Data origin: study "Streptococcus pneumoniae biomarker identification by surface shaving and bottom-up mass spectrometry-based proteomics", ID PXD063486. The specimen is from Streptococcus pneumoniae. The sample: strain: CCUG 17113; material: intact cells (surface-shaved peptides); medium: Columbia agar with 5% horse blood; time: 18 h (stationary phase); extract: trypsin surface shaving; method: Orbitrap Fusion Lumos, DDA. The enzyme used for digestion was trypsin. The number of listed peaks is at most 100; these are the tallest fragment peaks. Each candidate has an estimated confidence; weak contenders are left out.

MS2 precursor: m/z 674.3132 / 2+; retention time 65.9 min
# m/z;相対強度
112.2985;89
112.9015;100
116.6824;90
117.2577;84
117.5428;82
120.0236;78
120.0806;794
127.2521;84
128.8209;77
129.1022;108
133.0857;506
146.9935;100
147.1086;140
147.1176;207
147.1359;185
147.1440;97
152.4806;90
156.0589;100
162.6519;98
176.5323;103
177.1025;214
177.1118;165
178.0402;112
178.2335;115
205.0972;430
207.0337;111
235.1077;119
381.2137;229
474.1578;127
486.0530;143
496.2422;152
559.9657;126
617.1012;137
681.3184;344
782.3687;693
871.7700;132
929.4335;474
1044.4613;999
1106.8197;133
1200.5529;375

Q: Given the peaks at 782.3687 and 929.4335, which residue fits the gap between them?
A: The gap comes to 147.0648. The residue that fits is phenylalanine (F), residue mass 147.0684.

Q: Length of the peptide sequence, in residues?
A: It contains 12 residues.

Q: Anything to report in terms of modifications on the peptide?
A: No reportable modification.

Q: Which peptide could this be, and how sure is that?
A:
  FGVDFTNADYAK (almost certain, 99%)

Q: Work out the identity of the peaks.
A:
immonium F: 120.0806
y1-18: 129.1022
a2: 177.1025
b2: 205.0972
int. YA: 235.1077
y3: 381.2137
y4: 496.2422
y6: 681.3184
y7: 782.3687
y8: 929.4335
y9: 1044.4613
y11: 1200.5529